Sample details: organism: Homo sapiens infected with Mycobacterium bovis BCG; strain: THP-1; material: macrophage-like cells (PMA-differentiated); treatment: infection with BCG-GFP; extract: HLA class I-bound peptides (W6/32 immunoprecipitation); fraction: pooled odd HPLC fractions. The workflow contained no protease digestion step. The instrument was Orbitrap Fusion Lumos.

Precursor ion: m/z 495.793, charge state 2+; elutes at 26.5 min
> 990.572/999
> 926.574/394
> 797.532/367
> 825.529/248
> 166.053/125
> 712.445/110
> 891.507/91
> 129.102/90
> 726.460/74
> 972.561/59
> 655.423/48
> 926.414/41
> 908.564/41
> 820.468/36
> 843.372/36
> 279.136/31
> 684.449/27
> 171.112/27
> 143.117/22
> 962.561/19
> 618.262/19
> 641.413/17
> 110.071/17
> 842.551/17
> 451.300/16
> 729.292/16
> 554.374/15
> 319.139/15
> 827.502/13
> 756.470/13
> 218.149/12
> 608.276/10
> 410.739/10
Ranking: {"VAVRKSAIM(ox)": "99%"}
PTMs: oxidation on M9 | Elemental formula: C42H79N13O12S | Intensity explained: 70%
Matched peaks: prec at 990.57 | a8 at 797.53 | b8 at 825.53 | y1 at 166.05 | b7 at 712.45 | y8 at 891.51 | y7 at 820.47 | y2 at 279.14 | a7 at 684.45 | b2 at 171.11 | a2 at 143.12 | b6 at 641.41 | b5 at 554.37 | y8-CH4SO at 827.50 | y7-CH4SO at 756.47 | y7²⁺ at 410.74